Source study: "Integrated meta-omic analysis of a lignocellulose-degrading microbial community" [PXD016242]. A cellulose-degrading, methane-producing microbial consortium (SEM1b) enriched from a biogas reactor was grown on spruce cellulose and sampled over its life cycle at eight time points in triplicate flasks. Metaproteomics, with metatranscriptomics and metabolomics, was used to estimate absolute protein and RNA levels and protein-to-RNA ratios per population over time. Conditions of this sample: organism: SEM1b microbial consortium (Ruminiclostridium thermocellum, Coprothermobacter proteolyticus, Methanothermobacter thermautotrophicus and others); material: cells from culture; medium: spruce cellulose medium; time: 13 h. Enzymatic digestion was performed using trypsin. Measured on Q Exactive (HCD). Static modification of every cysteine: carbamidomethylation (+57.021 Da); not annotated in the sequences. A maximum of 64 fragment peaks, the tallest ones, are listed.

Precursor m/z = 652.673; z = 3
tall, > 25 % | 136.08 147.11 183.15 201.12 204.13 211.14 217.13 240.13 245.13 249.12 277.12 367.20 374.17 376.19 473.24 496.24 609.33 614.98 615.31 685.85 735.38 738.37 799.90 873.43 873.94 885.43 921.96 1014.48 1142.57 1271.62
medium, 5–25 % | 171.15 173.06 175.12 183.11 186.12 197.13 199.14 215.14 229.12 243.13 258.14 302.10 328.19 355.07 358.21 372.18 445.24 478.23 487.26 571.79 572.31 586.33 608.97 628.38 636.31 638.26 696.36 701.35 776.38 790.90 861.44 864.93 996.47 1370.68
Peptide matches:
  LPFEVVEKEFELEYGK, very high, 99%
Matched intensity: 92%
Cleavages seen: 15 of 15
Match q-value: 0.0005
Protein match: Adenine phosphoribosyltransferase (apt, B5Y8Y0)
Location: 86-101
Protein's organism: Coprothermobacter proteolyticus
Precursor neutral mass: 1954.997 Da
Marked peaks: immonium Y 136.08, y1 147.11, internal-VV-CO 171.15, a2 183.15, y2-H2O 186.12, internal-VV 199.14, internal-EV-CO 201.12, y2 204.13, b2 211.14, internal-EL-CO 215.14, internal-PF-CO 217.13, internal-EV 229.12, internal-EK-H2O 240.13, internal-EL 243.13, internal-PF 245.13, internal-FE-CO 249.12, internal-EK 258.14, internal-FE 277.12, internal-EVV 328.19, b3 358.21, y3 367.20, internal-ELE 372.18, internal-PFE 374.17, internal-FEV 376.19, internal-PFEV 473.24, y4-H2O 478.23, b4 487.26, y4 496.24, y9 2+ 571.79, internal-PFEVV 572.31, b5 586.33, y5 609.33, y15 3+ 614.98, y15 3+ iso1 615.31, y10 2+ 636.31, y11 2+ 685.85, internal-PFEVVE 701.35, y12 2+ 735.38, y6 738.37, y13-H2O 2+ 790.90, y13 2+ 799.90, y14 2+ 873.43, y14 2+ iso1 873.94, y7 885.43, y15 2+ 921.96, y8-H2O 996.47, y8 1014.48, y9 1142.57, y10 1271.62, y11 1370.68